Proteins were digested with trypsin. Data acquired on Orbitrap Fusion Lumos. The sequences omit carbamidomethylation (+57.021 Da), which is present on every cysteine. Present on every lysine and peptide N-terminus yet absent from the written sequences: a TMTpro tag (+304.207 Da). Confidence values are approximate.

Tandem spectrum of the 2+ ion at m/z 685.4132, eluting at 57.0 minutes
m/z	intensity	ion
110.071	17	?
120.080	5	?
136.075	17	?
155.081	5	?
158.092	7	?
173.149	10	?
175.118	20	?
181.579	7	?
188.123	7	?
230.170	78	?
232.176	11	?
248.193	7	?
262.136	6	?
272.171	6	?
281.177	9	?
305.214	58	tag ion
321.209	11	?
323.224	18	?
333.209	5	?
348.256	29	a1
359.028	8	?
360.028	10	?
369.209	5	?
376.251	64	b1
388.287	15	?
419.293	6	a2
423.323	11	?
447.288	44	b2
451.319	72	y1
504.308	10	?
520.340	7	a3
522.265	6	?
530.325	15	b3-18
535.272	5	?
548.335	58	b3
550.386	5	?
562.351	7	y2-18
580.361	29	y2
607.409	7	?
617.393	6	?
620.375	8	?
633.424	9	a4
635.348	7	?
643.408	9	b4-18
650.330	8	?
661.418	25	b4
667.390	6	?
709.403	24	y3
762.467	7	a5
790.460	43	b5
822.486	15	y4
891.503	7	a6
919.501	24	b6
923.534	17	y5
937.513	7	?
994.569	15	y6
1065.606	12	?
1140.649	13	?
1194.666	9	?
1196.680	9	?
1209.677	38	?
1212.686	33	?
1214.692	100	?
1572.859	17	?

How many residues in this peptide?
The peptide is 7 residues long.

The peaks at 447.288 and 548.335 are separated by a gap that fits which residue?
The gap comes to 101.047. The residue that fits is threonine (T), residue mass 101.048.

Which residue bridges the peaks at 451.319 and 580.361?
Between the peaks lies a gap of 129.042, matching glutamate (E), for which the residue mass is 129.043.

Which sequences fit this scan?
* AATLEEK: 99%

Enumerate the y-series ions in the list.
y1, y2, y3, y4, y5 and y6.

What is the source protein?
Myosin-14 (Myh14, Q6URW6), residues 1746 to 1752.

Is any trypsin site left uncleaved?
No, none.